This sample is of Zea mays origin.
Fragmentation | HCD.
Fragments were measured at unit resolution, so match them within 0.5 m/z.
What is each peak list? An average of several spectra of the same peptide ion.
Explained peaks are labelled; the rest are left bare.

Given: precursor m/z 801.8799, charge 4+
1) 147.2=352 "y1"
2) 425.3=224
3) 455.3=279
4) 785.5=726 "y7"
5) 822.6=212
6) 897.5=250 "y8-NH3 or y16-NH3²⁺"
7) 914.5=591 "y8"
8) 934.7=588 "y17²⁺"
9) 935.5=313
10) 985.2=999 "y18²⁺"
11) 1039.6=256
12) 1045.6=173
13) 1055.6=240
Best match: WGVSVGNM(+15.99)YLITGEHGDTDLEEMLSGLHK
Reliability: 0.50
Could also be: W(+15.99)GVSVGNMYLITGEHGDTDLEEMLSGLHK, probability 0.10
Too few site-determining ions to place the modification firmly.